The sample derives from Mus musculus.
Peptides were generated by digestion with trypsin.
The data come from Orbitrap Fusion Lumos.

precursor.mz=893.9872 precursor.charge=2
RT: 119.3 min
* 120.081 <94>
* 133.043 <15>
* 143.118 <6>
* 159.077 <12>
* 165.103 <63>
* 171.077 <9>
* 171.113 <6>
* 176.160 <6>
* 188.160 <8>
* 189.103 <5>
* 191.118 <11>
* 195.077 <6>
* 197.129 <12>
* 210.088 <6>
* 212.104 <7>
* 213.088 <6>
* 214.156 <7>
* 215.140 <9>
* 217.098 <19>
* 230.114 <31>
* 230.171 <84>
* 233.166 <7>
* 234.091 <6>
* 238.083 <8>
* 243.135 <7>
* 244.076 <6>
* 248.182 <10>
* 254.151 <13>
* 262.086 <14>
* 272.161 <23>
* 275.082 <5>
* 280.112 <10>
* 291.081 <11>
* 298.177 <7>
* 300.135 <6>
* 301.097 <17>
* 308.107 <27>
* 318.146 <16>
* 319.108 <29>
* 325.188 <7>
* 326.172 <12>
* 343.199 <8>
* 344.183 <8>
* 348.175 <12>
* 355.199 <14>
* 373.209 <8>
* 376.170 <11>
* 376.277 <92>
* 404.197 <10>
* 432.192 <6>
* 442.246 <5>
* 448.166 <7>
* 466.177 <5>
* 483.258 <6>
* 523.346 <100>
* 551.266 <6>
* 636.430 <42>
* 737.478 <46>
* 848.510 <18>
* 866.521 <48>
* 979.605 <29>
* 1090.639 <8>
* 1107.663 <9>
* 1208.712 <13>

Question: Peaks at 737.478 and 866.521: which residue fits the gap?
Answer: The residue mass of glutamate (E) is 129.043, which matches the gap of 129.043.

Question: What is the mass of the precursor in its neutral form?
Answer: The value is 1785.960 Da, the product of (m/z − 1.00728) and 2.

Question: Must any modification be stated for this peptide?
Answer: Yes. The peptide carries the following: carbamidomethylation on C2 and a TMT 6/10/11-plex tag on K13.

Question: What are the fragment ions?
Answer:
376.28 y(1) +K(+229.16)
523.35 y(2) +F
636.43 y(3) +L
737.48 y(4) +T
866.52 y(5) +E
979.61 y(6) +I
1107.66 y(7) +Q
1208.71 y(8) +T
308.11 b(2) +FC(+57.02)
466.18 b(4) +TG
848.51 y(5)-H2O
1090.64 y(7)-NH3
448.17 b(4)-H2O
280.11 a(2)
143.12 internal-GL-CO
159.08 internal-TG
171.11 internal-GL
197.13 internal-LT-H2O
212.10 internal-TQ-H2O
215.14 internal-LT
230.11 internal-TQ
234.09 internal-C(+57.02)T-CO
243.14 internal-IE
244.08 internal-C(+57.02)T-H2O
254.15 internal-TGL-H2O
262.09 internal-C(+57.02)T
272.16 internal-TGL
301.10 internal-C(+57.02)TG-H2O
319.11 internal-C(+57.02)TG
325.19 internal-LTQ-H2O
326.17 internal-IET-H2O
343.20 internal-LTQ
344.18 internal-IET
373.21 internal-TGLT
432.19 internal-C(+57.02)TGL
120.08 imm(F)
133.04 imm(C(cam))
230.17 intact tag

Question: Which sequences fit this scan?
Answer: FC(+57.02)TGLTQIETLFK(+229.16) (99%)

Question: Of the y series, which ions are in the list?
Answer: y1, y2, y3, y4, y5, y6, y7 and y8.

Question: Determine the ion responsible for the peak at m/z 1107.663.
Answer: Identity of m/z 1107.663: y(7) - the last 7 residues (QIETLFK), charge 1+.

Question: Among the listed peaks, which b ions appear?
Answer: b2 and b4.

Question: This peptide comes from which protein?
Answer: Creatine kinase B-type (Ckb, Q04447), residues 253 to 265.